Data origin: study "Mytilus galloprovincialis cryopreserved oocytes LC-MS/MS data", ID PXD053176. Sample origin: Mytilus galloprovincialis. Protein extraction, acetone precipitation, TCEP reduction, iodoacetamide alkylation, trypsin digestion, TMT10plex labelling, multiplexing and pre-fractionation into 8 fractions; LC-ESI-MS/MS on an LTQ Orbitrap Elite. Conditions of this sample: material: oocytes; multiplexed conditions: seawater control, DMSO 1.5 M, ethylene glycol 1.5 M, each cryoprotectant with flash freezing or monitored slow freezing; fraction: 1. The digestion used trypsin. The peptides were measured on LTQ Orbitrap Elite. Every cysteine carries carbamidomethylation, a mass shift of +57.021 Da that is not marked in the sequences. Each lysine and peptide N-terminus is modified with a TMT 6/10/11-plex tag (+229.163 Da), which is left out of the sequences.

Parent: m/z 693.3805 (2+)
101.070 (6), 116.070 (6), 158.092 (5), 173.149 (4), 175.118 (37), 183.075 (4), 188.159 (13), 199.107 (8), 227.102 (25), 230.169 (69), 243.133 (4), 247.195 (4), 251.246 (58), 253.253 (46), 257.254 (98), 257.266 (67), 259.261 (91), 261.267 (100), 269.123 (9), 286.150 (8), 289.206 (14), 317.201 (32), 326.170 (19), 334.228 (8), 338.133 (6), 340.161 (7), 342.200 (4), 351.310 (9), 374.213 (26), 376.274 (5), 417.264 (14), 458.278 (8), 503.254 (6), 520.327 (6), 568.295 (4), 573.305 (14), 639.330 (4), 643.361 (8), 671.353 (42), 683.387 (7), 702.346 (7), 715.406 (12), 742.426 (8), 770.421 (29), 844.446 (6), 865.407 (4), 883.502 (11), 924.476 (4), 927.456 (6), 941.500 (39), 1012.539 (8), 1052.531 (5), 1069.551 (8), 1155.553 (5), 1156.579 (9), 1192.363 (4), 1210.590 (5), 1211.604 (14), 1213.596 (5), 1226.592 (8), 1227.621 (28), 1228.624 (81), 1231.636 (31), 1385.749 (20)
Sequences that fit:
* SQPEVLEAQR [99%]
Mods: only the fixed ones
Elemental formula: C56[13C]4H101N16[15N]O20
Error: -3.5 ppm
Matched intensity: 35%
From protein: Calnexin (MGAL_10B072032, A0A8B6EZG2)
Species: Mytilus galloprovincialis
Residues the ladder does not order: A8-Q9
Fragment assignments: 230.169 [whole tag]; 671.353 [b4]; 941.500 [y8]; 175.118 [y1]; 317.201 [b1]; 770.421 [b5]; 374.213 [y3]; 1385.749 [p]; 326.170 [internal PEV]; 417.264 [a2]; 289.206 [a1]; 715.406 [y6]; 883.502 [b6]; 742.426 [a5]; 1069.551 [y9]; 1012.539 [b7]; 286.150 [y2-NH3]; 643.361 [a4]; 844.446 [y7]; 503.254 [y4]; 101.070 [immonium Q]; 1052.531 [y9-NH3]; 158.092 [y1-NH3]; 568.295 [internal PEVLE]; 342.200 [internal EVL]; 924.476 [y8-NH3]; 639.330 [internal PEVLEA]